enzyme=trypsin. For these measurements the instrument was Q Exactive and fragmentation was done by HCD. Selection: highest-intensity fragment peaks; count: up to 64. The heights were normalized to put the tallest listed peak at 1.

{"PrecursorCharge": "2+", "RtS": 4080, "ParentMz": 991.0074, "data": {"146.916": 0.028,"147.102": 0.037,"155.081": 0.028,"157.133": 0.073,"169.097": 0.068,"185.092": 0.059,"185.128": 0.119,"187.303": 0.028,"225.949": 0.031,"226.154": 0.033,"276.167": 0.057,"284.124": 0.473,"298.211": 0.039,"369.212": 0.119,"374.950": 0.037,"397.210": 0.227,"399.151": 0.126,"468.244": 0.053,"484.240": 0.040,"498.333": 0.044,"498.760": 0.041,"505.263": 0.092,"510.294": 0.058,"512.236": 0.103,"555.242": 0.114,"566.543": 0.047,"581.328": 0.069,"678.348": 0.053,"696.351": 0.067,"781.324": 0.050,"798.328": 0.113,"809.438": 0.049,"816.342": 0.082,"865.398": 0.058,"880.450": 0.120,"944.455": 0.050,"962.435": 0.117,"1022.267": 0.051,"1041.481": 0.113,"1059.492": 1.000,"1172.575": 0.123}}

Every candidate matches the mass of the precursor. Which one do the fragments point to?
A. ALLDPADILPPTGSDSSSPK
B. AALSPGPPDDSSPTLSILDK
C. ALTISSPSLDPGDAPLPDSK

The answer is A.

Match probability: 99%
Fragment assignments: 505.263 = y5 | 865.398 = y9 | 962.435 = y10 | 1059.492 = y11 | 1172.575 = y12 | 185.128 = b2 | 298.211 = b3 | 510.294 = b5 | 581.328 = b6 | 696.351 = b7 | 809.438 = b8 | 226.154 = y2-H2O | 1041.481 = y11-H2O | 678.348 = b7-H2O | 157.133 = a2 | 169.097 = PA internal | 185.092 = SP internal | 284.124 = DPA internal | 397.210 = LDPA internal | 399.151 = DPAD internal | 555.242 = PPTGSD internal